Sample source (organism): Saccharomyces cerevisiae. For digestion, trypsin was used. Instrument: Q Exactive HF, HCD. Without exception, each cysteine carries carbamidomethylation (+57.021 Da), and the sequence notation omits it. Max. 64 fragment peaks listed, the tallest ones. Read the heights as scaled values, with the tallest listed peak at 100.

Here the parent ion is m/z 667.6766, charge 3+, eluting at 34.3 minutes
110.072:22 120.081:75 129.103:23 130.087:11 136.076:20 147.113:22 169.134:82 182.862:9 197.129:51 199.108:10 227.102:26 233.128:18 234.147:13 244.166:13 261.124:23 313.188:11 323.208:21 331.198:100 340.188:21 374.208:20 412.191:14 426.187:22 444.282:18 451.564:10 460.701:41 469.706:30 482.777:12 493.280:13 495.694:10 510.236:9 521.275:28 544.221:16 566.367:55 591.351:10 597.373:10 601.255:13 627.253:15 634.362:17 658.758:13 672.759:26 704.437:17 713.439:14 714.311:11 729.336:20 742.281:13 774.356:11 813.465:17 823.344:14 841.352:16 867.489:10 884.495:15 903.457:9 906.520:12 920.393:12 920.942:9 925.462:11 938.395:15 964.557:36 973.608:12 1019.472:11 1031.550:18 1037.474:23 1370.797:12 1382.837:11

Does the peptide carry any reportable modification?
The answer is no.

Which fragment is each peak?
147.113: y1, 234.147: y2, 331.198: y3, 444.282: y4, 591.351: y5, 704.437: y6, 867.489: y7, 964.557: y8, 482.777: y8^2+, 197.129: b2, 714.311: b6, 426.187: b7^2+, 938.395: b8, 469.706: b8^2+, 1037.474: b9, 129.103: y1-H2O, 130.087: y1-NH3, 313.188: y3-H2O, 920.393: b8-H2O, 460.701: b8-H2O^2+, 1019.472: b9-H2O, 510.236: b9-H2O^2+, 169.134: a2, 233.128: internal PY-CO, 261.124: internal PY, 374.208: internal PYI, 521.275: internal PYIF, 634.362: internal PYIFI, 110.072: immonium H, 120.081: immonium F, 136.076: immonium Y

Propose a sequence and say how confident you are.
PVLCEDHSVPYIFIPSK
How sure: 99%